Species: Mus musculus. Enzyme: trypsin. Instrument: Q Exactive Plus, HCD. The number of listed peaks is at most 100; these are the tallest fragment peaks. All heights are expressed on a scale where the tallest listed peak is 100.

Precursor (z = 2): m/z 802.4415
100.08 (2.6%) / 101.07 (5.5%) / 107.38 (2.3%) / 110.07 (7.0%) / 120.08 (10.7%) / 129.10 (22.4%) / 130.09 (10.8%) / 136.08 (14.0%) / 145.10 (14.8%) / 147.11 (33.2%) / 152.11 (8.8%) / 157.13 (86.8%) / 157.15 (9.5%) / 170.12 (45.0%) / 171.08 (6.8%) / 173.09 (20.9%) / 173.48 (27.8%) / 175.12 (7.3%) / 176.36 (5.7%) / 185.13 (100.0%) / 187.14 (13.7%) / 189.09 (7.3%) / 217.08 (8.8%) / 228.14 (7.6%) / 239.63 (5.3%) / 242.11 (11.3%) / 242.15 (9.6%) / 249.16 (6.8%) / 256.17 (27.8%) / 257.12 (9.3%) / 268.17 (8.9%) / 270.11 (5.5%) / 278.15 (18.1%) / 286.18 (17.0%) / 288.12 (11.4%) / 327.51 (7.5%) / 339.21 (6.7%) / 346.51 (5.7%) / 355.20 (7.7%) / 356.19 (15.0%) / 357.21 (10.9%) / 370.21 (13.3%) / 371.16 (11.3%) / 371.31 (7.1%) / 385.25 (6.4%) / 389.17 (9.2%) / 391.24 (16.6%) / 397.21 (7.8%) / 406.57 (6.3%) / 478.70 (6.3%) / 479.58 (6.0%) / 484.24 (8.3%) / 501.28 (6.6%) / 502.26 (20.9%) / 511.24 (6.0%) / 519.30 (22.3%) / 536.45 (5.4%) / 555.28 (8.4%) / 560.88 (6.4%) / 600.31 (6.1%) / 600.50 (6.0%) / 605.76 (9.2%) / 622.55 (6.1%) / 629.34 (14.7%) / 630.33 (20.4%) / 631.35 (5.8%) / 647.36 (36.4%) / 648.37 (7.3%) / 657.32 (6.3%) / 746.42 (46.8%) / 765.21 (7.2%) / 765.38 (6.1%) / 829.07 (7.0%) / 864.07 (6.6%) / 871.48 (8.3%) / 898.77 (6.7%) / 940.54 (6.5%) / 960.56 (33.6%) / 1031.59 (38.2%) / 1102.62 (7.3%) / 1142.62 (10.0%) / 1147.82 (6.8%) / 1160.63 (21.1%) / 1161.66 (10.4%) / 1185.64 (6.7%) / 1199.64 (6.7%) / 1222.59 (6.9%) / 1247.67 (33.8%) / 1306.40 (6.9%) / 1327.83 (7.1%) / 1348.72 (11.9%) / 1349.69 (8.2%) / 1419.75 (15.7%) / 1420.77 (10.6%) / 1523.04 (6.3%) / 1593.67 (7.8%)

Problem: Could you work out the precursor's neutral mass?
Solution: The expression (m/z − 1.00728) × 2 evaluates to 1602.868 Da.

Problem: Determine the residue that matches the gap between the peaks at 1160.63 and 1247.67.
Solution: The gap equals 87.04 and corresponds to serine (S), which has a residue mass of 87.03.

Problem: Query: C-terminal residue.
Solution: K (lysine).

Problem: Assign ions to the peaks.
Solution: 147.11 (y1 +K) | 278.15 (y2 +M) | 391.24 (y3 +L) | 519.30 (y4 +Q) | 647.36 (y5 +Q) | 746.42 (y6 +V) | 960.56 (y7 +K(+86.04)) | 1031.59 (y8 +A) | 1160.63 (y9 +E) | 1247.67 (y10 +S) | 1348.72 (y11 +T) | 1419.75 (y12 +A) | 185.13 (b2 +AL) | 256.17 (b3 +A) | 357.21 (b4 +T) | 129.10 (y1-H2O) | 130.09 (y1-NH3) | 501.28 (y4-H2O) | 502.26 (y4-NH3) | 630.33 (y5-NH3) | 1142.62 (y9-H2O) | 339.21 (b4-H2O) | 555.28 (b6-H2O) | 157.13 (a2) | 145.10 (internal-AT-CO) | 171.08 (internal-TS-H2O) | 173.09 (internal-AT) | 189.09 (internal-TS) | 217.08 (internal-SE) | 228.14 (internal-VQ) | 242.15 (internal-QL) | 257.12 (internal-QQ) | 270.11 (internal-SEA-H2O) | 286.18 (internal-AK(+86.04)) | 288.12 (internal-SEA) | 356.19 (internal-VQQ) | 370.21 (internal-QQL) | 385.25 (internal-AK(+86.04)V) | 101.07 (Imm-Q)

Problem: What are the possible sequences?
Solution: ALATSEAK(+86.04)VQQLMK (prob. 0.90)

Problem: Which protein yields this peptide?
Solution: ARF GTPase-activating protein GIT1 (Git1, Q68FF6), residues 441 to 454.

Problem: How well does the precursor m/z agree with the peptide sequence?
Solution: theoretical_mz=802.4398; error=+2.1 ppm.